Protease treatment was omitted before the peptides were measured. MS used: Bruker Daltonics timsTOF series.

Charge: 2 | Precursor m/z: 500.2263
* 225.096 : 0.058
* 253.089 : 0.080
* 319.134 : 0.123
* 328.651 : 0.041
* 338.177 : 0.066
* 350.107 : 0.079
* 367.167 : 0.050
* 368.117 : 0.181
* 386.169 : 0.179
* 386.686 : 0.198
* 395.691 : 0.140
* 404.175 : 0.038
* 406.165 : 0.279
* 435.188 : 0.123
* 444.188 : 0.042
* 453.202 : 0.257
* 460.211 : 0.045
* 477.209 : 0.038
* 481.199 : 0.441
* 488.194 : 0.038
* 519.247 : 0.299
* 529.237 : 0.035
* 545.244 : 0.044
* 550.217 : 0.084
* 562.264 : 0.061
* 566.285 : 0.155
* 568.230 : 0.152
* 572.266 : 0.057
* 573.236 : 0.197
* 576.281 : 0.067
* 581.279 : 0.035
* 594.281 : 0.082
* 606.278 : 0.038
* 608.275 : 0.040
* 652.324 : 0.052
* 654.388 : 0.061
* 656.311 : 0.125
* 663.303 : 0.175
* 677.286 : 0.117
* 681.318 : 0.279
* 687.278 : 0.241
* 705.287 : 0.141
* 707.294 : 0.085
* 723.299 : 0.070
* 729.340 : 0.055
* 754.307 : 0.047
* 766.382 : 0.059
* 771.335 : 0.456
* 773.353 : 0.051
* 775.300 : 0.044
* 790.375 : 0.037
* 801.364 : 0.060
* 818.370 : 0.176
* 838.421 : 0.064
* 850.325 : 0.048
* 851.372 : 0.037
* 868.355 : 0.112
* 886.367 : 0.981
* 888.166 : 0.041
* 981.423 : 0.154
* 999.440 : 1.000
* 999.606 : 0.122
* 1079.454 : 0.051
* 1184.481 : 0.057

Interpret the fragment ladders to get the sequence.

The precursor has m/z 500.2263 and charge 2+, which gives a neutral mass of 998.438 Da.

y ladder as read from the C-terminus, with water plus a proton (19.018) as the base:
y2 319.134: +300.116 = a gap that could be H + Y, or N + W
y3 406.165: +87.031 = S
y4 519.247: +113.082 = L/I
y5 656.311: +137.064 = H
y6 771.335: +115.024 = D
y7 886.367: +115.032 = D
Last y ion to whole peptide (MH+): 113.08 = L/I

b fragments, read from the N-terminus, starting with one proton (1.007):
b? 481.199: +480.192 = a stretch of undetermined residues
b? 594.281: +113.082 = L/I
b? 681.318: +87.037 = S
b? 818.370: +137.052 = H
The whole peptide (MH+ - H2O) lies 163.06 above the last b ion, matching Y

LDDHISHY is the matched peptide, and its calculated mass is 998.446 Da. These steps cannot tell L from I.

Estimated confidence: confident
Peak assignments: 319.134: y2 | 406.165: y3 | 519.247: y4 | 656.311: y5 | 328.651: y5^2 | 771.335: y6 | 386.169: y6^2 | 886.367: y7 | 481.199: b4 | 594.281: b5 | 681.318: b6 | 818.370: b7 | 868.355: y7-18 | 576.281: b5-18 | 663.303: b6-18 | 453.202: a4 | 566.285: a5 | 790.375: a7 | 999.440: prec | 225.096: int SH | 253.089: int DH | 338.177: int HIS | 368.117: int DDH